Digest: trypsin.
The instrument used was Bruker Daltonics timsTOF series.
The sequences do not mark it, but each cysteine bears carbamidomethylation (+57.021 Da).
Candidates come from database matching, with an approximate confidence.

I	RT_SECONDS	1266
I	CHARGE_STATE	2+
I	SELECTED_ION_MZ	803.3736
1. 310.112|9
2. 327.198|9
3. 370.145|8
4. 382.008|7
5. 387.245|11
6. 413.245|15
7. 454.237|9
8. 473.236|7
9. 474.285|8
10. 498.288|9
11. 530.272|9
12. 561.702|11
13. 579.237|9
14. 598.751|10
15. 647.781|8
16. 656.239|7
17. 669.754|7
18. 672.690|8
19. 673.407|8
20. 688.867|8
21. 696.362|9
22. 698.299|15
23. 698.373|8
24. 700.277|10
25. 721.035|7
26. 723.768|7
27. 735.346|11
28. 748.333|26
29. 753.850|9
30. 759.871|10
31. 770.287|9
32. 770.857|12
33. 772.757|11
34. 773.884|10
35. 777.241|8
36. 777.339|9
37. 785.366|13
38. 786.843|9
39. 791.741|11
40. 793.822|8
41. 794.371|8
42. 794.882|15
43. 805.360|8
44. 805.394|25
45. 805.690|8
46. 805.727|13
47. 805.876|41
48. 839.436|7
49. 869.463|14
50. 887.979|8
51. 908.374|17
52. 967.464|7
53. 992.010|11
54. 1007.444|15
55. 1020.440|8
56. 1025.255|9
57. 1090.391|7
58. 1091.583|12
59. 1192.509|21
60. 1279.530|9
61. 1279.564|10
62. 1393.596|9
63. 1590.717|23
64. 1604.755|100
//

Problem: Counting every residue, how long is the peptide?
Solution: Residues: 14.

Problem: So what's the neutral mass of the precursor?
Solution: M = (m/z − 1.00728) × 2 = 1604.733 Da.

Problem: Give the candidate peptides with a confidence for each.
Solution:
- VINSGQVCNCAERV [high]

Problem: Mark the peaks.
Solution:
748.333: y6
908.374: y7 +C
1007.444: y8 +V
1192.509: y10 +GQ
1279.564: y11 +S
1393.596: y12 +N
753.850: y13^2 +I
327.198: b3 +VIN
698.373: b7
454.237: b5-NH3
794.371: parent-H2O^2

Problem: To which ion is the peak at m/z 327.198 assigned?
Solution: m/z: 327.198 | Ion: b3 | Description: the first 3 residues (VIN), charge 1+

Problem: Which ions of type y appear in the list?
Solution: y6, y7, y8, y10, y11, y12 and y13.